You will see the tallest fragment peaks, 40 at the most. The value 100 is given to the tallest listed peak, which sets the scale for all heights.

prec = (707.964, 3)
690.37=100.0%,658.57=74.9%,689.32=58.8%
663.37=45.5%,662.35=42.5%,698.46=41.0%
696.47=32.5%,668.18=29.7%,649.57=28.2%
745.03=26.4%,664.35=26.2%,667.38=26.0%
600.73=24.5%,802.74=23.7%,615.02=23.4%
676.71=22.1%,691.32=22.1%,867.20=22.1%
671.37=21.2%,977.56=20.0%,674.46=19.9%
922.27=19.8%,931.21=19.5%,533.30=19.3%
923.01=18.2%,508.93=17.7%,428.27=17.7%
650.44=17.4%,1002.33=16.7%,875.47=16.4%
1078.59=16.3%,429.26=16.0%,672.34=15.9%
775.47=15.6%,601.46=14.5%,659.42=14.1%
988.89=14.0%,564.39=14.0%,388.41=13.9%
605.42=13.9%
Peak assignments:
- 662.35: y5
- 745.03: y12^2
- 802.74: y13^2
- 676.71: y11^2
- 867.20: y14^2
- 977.56: y8
- 674.46: b11^2
- 931.21: y15^2 or b7
- 533.30: y4
- 1078.59: y9
- 775.47: y6
- 988.89: b16^2
- 564.39: b9-H2O^2
- 388.41: y6^2
Call: C[Propionamide]SQEDHC[Carbamidomethyl]LTSDLEDDRK
How sure: favoured, 70%
Also possible: none in contention
Observed mass: 2120.870 Da

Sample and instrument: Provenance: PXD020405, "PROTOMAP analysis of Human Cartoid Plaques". Sample source (organism): Homo sapiens. Conditions of this sample: material: carotid atherosclerotic plaque tissue; clinical group: carotid atherosclerosis; method: SDS-PAGE in-gel tryptic digest, label-free LC-MS/MS; fraction: gel band 12. The peptides come from proteins digested with trypsin. MS/MS fragmentation: CID. Fragment tolerance: 0.5 m/z.